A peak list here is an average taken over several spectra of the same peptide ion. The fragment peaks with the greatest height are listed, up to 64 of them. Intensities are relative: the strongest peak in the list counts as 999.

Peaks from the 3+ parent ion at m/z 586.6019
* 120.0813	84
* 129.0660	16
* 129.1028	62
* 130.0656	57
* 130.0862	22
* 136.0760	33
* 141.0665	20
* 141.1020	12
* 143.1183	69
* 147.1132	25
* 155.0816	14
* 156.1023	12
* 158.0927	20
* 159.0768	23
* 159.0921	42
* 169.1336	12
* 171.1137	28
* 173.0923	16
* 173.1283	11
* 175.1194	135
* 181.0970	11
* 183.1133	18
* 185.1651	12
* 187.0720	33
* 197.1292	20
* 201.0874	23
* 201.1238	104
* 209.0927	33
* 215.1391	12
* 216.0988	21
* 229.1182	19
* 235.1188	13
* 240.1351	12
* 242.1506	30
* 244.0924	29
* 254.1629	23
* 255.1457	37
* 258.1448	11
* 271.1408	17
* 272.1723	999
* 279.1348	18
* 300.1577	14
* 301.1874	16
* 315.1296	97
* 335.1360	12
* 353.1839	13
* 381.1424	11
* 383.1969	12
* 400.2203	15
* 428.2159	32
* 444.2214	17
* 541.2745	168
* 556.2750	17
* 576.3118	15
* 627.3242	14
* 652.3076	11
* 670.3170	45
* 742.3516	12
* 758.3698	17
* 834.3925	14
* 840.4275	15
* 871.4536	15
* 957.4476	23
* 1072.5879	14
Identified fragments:
* 175.1194 = y1 +R
* 272.1723 = y2 +P
* 444.2214 = y4 +GD
* 541.2745 = y5 +P
* 271.1408 = y5++
* 670.3170 = y6 +E
* 840.4275 = y8 +GI
* 187.0720 = b2 +AD
* 315.1296 = b3 +Q
* 158.0927 = y1-NH3
* 254.1629 = y2-H2O
* 255.1457 = y2-NH3
* 652.3076 = y6-H2O
* 383.1969 = y7-H2O++
* 159.0768 = a2
* 129.0660 = int. AG
* 143.1183 = int. GI-CO
* 155.0816 = int. PG
* 171.1137 = int. GI
* 216.0988 = int. SAG
* 242.1506 = int. AGI
* 244.0924 = int. DQ
* 300.1577 = int. GIE
* 159.0921 = imm(W)
Best match: ADQMQWSAGIEPGDPR
Match confidence: secure
Modified residues: none
Chemical formula: C74H112N22O26S
Calculated mass: 1756.7839 Da
Intensity explained: 68%
Bond coverage: 8 of 15

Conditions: The sample was taken from Escherichia coli. Fragmentation by HCD.